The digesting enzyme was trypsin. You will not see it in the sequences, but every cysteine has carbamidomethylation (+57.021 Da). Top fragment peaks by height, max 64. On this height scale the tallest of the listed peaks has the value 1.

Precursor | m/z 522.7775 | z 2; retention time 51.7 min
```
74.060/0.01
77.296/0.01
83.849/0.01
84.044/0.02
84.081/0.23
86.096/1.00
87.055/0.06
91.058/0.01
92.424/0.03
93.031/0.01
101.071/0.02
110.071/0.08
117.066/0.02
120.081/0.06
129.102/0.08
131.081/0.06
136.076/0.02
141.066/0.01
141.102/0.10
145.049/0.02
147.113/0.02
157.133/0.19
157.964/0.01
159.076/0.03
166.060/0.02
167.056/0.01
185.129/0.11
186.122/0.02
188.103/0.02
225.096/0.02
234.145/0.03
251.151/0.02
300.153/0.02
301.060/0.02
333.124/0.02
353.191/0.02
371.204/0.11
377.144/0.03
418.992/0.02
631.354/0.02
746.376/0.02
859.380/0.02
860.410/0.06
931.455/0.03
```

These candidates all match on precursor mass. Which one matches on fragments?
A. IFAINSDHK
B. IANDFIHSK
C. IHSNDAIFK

Option: B; peptide: IANDFIHSK.

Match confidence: 99%
Peak annotations:
86.10 L/I immonium
84.08 K-NH3 immonium
157.13 a2
371.20 y3
185.13 b2
110.07 H immonium
129.10 y1-H2O
860.41 y7
87.06 N immonium
120.08 F immonium
931.46 y8
234.15 y2
377.14 int. NDF
353.19 y3-H2O
631.35 y5
746.38 y6
147.11 y1
251.15 int. IH
225.10 int. HS